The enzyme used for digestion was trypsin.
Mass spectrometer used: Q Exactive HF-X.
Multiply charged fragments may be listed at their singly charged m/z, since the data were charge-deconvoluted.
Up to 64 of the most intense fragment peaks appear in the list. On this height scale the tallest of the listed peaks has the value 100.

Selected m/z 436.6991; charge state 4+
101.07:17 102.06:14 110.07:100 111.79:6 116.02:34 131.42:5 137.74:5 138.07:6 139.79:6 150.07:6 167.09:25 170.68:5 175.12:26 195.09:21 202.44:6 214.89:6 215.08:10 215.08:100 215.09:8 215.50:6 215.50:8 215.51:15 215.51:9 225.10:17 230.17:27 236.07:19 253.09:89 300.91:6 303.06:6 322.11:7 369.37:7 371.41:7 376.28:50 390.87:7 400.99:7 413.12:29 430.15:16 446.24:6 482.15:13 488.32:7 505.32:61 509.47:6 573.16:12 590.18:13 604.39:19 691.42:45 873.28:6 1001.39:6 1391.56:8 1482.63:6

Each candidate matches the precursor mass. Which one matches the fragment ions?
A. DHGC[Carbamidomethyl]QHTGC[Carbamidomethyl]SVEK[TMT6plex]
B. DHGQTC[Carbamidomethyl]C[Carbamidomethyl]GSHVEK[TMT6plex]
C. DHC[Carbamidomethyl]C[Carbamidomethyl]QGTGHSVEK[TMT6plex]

Select C (DHC[Carbamidomethyl]C[Carbamidomethyl]QGTGHSVEK[TMT6plex]). Tally of matched b and y ions: 5 for A, 5 for B and 8 for C.

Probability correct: 0.99
Fragment assignments:
| m/z | ion |
|---|---|
| 101.07 | immonium Q |
| 102.06 | immonium E |
| 110.07 | immonium H |
| 167.09 | int(GH-CO) |
| 195.09 | int(GH) |
| 225.10 | a2 |
| 230.17 | whole tag |
| 253.09 | b2 |
| 376.28 | y1 |
| 413.12 | b3 |
| 430.15 | b7 2+ |
| 505.32 | y2 |
| 573.16 | b4 |
| 604.39 | y3 |
| 691.42 | y4 |